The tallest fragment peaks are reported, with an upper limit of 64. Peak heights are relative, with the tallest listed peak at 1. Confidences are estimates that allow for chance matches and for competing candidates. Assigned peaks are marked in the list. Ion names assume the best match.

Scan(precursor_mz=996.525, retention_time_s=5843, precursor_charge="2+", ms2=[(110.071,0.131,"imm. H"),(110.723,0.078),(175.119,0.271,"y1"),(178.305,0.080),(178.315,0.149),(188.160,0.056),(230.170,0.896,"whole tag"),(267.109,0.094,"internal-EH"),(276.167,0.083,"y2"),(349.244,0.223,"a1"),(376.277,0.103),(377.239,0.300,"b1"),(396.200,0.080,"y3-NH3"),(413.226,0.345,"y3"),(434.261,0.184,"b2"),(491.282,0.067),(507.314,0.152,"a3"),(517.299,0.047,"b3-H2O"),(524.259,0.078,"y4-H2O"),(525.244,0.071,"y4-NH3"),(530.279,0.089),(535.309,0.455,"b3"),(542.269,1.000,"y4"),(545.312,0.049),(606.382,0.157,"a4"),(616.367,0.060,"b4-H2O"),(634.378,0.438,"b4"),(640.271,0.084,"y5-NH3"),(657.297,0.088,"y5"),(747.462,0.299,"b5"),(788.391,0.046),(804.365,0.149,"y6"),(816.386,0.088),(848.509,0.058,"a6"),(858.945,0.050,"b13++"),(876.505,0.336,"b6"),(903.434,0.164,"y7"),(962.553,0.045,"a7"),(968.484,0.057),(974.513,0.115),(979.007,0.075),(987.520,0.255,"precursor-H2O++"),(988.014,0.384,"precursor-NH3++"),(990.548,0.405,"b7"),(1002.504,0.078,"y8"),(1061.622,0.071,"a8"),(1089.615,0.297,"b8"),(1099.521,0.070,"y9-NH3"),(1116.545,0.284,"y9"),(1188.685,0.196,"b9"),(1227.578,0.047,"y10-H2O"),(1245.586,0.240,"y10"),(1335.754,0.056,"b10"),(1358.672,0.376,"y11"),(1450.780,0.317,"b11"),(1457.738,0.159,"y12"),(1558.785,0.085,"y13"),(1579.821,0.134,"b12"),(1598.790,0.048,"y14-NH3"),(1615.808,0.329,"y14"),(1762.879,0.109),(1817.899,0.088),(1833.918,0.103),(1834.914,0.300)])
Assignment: [TMT6plex]-FGTVLENVVFDEHTR
Assignment confidence: very strong
Molecular formula: C87[13C]4H139N22[15N]O27 | Calculated mass: 1991.0315 Da | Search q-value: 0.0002 | Observed mass: 1991.035 Da | Order not shown by the fragments: none

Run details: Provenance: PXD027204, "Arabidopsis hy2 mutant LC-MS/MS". The analysed material came from Arabidopsis thaliana. Sample conditions: strain: Col-4; material: seedlings; genotype: wild type; medium: half-strength Murashige and Skoog, 1% sucrose, agar; fraction: 5. Enzyme used for proteolysis: trypsin. MS2 spectra: HCD, acquired on Orbitrap Fusion Lumos.